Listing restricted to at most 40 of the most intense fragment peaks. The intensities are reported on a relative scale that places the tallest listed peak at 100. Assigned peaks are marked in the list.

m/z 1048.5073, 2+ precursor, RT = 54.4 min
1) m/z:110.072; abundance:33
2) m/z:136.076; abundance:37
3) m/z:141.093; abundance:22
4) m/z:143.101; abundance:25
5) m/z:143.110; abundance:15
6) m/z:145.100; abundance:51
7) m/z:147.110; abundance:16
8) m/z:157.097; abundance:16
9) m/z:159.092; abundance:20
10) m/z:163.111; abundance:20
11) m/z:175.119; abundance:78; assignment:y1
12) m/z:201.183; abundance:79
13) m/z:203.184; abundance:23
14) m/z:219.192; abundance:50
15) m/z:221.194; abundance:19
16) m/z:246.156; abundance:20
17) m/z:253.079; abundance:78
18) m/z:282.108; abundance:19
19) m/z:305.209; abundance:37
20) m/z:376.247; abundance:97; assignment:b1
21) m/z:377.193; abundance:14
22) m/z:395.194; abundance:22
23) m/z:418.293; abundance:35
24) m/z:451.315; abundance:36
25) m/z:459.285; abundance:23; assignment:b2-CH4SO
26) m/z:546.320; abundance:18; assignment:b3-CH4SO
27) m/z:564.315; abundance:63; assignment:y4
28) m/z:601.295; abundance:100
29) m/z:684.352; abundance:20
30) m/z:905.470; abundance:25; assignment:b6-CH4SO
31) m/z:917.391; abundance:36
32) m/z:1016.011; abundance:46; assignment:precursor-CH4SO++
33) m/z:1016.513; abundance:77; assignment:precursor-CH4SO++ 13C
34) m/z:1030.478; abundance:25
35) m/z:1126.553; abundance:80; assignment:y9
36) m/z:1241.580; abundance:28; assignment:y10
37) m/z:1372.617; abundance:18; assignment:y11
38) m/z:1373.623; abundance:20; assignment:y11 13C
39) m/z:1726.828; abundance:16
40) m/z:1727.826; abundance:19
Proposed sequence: [+304.2054]-AM[+15.9949]SIMN[+0.9840]SFVNDIFER with an M+1 precursor
Certainty: 45%
Neutral mass: 2095.000 Da (M+1 peak)

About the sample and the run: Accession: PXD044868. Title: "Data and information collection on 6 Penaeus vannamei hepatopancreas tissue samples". Species: Penaeus vannamei. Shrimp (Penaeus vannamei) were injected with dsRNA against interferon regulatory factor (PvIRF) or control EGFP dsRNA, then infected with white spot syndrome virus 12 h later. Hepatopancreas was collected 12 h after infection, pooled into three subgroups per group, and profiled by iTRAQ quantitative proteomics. Sample details: material: hepatopancreas; treatment: white spot syndrome virus infection; time: 12 h post infection. The protease used was trypsin. The instrument in this experiment was Q Exactive HF.